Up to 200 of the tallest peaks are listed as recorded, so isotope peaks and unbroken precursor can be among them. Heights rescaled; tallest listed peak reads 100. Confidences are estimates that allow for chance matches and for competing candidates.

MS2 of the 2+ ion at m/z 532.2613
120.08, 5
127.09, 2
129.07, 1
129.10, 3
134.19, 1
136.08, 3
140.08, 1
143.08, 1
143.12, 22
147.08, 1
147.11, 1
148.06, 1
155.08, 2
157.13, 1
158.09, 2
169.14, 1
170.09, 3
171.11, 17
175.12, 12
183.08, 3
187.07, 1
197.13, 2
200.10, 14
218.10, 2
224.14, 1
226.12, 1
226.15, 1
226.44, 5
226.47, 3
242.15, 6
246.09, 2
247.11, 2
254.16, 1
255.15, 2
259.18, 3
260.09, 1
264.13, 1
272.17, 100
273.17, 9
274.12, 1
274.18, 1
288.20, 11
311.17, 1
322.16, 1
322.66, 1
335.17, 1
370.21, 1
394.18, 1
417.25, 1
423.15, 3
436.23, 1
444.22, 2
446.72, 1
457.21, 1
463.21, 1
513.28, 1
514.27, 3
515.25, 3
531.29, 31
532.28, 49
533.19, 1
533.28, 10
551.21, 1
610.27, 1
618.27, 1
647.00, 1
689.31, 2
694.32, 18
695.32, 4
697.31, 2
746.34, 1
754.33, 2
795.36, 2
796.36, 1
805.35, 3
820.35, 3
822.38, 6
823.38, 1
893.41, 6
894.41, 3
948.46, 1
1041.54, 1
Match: GLAQYSGDPR - 0.99
Calculated mass: 1062.5094 Da
Error: -1.3 ppm
Share of listed intensity explained: 55%
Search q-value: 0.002
Organism: Homo sapiens
Precursor neutral mass: 1062.508 Da
Termini: one end was not made by the enzyme
Order not shown by the fragments: G1-L2, Y5-S6, G7-D8
Fragment ions: 272.17 (y2) | 143.12 (a2) | 694.32 (y6) | 171.11 (b2) | 200.10 (AQ internal) | 175.12 (y1) | 273.17 (y2 13C) | 242.15 (b3) | 822.38 (y7) | 893.41 (y8) | 695.32 (y6 13C) | 136.08 (Y immonium) | 805.35 (y7-NH3) | 894.41 (y8 13C) | 423.15 (YSGD internal) | 255.15 (y2-NH3) | 444.22 (y4) | 158.09 (y1-NH3) | 254.16 (y2-H2O) | 260.09 (SGD internal) | 823.38 (y7 13C) | 370.21 (b4) | 274.18 (y2 13C2) | 224.14 (b3-H2O)

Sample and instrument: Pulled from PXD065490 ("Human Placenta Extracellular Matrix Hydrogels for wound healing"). The sample was taken from Homo sapiens. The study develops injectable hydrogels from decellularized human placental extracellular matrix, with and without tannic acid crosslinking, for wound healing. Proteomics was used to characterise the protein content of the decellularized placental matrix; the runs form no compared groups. Experimental condition: material: decellularized placental extracellular matrix. The digest was prepared with trypsin. Instrument = Orbitrap Exploris 480.